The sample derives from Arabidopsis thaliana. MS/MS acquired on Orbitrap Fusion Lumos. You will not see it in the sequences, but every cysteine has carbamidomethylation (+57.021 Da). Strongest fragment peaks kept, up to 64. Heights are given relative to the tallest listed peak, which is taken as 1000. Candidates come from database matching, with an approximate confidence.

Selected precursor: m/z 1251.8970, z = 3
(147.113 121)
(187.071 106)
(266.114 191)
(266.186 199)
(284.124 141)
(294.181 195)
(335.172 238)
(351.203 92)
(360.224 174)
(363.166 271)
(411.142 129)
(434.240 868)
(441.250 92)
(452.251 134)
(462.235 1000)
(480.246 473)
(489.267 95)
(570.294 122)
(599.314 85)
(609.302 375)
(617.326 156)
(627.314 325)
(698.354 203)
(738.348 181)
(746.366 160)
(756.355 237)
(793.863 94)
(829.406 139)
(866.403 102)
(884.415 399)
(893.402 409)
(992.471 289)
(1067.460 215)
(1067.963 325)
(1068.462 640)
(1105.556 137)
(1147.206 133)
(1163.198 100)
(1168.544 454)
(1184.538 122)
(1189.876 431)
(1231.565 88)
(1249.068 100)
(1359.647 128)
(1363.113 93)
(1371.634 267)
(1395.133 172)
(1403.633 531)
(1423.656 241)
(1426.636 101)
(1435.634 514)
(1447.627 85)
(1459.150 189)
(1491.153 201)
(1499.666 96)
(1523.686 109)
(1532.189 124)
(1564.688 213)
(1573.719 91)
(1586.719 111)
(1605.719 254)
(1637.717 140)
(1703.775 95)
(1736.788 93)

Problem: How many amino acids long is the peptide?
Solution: Residues: 31.

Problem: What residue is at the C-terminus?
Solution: Lysine (K).

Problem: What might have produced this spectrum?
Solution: EGPPVFEQPEM[Oxidation]TYEKLM[Oxidation]EYGNM[Oxidation]LVM[Oxidation]EQENVK
Assignment confidence: 99%
Runners-up: none close

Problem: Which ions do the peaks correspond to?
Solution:
  462.235 b5-H2O
  1403.633 y23-CH4SO++
  1435.634 y23++
  480.246 b5
  1189.876 y29+++
  893.402 y7
  884.415 b8
  609.302 b6-H2O
  627.314 b6
  992.471 y8
  363.166 b4-H2O
  1605.719 y26-CH4SO++
  1423.656 y12
  756.355 b7
  698.354 internal PPVFEQ
  1491.153 y24-NH3++
  294.181 internal PPV
  266.114 b3-H2O
  738.348 b7-H2O
  360.224 y3
  746.366 y6
  617.326 y5
  284.124 b3
  1637.717 y26++
  829.406 y7-CH4SO
  1105.556 y9
  452.251 a5
  1359.647 y12-CH4SO
  570.294 internal PPVFE
  147.113 y1
  1586.719 y13
  187.071 b2
  866.403 b8-H2O
  1426.636 y23-H2O++
  1249.068 y20++
  1499.666 y24++
  489.267 y4
  793.863 y13++
  351.203 internal GPPV
  441.250 internal PPVF
  599.314 y5-H2O